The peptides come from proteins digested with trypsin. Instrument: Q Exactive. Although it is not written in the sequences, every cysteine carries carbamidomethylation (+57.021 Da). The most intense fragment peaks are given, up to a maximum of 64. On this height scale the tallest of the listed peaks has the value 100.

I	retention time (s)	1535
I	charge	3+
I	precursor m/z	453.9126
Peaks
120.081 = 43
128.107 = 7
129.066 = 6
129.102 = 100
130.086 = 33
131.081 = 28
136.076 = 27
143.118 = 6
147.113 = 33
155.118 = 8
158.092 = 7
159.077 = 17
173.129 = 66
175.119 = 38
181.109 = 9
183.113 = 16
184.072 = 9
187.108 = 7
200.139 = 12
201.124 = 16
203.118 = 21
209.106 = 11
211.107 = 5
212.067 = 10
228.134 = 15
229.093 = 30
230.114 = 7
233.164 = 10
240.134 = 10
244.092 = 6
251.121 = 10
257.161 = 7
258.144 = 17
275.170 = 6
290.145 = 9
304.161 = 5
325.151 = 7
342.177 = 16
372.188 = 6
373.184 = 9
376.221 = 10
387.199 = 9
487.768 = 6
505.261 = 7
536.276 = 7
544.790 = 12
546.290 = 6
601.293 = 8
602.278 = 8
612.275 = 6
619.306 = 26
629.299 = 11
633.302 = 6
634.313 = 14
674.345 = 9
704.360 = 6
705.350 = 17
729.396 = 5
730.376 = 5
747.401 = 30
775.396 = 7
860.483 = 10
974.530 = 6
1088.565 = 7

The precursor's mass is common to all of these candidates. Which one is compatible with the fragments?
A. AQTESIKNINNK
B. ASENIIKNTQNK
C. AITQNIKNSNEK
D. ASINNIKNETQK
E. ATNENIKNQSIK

ASINNIKNETQK, candidate D.

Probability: 99%
Ion assignments:
- y1-18, 129.102
- y1-17, 130.086
- a2, 131.081
- y1, 147.113
- b2, 159.077
- y2-18, 257.161
- y2-17, 258.144
- y2, 275.170
- int(INN), 342.177
- int(KNE), 372.188
- y3, 376.221
- y8^2+, 487.768
- y4, 505.261
- y9-17^2+, 536.276
- y9^2+, 544.790
- y5-18, 601.293
- y5-17, 602.278
- y5, 619.306
- y6-18, 729.396
- y6-17, 730.376
- y6, 747.401
- y7, 860.483
- y8, 974.530
- y9, 1088.565